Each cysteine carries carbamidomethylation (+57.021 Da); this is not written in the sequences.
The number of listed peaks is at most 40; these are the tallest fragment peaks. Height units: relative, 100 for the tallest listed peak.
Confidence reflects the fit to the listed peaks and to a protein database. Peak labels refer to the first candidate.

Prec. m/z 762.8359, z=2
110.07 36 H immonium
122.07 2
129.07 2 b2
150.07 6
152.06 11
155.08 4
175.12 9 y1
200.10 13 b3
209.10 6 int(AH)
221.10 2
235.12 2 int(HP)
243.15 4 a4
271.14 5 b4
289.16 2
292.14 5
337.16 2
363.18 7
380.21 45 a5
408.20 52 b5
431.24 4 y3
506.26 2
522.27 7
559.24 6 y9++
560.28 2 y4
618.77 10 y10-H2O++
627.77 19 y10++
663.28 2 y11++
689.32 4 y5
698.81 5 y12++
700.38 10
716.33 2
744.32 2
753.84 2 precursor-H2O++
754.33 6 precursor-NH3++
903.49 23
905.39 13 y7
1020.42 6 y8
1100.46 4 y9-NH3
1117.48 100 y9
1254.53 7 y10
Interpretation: GAAAHPDSEEQ(deam)QQR, 90%
Modifications: deamidation on Q11; Molecular formula: C60H93N21O26; Theoretical neutral mass: 1523.6601 Da; Precursor mass error: -1.8 ppm; Matched intensity: 81%; Bonds covered: 10 of 13; Taxon: Homo sapiens; Observed mass: 1523.657 Da; Residues whose order the peaks leave open: G1-A2, S8-E9

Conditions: Organism(s): Homo sapiens. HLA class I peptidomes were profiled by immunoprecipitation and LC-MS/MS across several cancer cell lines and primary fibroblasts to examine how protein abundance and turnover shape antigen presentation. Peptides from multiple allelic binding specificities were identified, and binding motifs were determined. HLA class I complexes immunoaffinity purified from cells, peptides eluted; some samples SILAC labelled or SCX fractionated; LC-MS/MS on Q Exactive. Experimental condition: material: cells; extract: HLA class I bound peptides (immunoprecipitation); fraction: SCX fraction 1. Fragment ions were generated by HCD.